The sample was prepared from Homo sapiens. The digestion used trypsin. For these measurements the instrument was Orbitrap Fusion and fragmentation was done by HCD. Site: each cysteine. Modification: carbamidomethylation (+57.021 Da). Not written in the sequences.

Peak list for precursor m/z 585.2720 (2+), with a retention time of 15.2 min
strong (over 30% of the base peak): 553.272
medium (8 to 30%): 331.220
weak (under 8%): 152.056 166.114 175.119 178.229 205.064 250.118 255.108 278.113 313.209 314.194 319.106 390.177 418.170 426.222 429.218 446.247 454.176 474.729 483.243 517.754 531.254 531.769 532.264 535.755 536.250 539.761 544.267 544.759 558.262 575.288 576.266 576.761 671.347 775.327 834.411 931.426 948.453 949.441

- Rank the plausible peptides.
  * GM(ox)NYLEDRR (99%)

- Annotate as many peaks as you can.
    553.272 precursor-CH4SO++
  331.220 y2
  671.347 y5-NH3
  175.119 y1
  558.262 y4-NH3
  483.243 y7++
  948.453 y7-NH3
  834.411 y6-NH3
  313.209 y2-H2O
  931.426 b8-CH4SO
  576.266 precursor-H2O++
  418.170 b4-CH4SO
  205.064 b2
  426.222 y6++
  314.194 y2-NH3
  319.106 b3
  255.108 b3-CH4SO
  429.218 y3-NH3
  576.761 precursor-NH3++
  446.247 y3
  775.327 b7-CH4SO
  474.729 y7-NH3++
  531.254 b5-CH4SO
  575.288 y4

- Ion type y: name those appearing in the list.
  y1, y2, y3, y4, y6 and y7.

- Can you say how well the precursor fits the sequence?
  The m/z calculates to 585.2720, so the error is -0.1 ppm.

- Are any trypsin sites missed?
  1 found, after R8.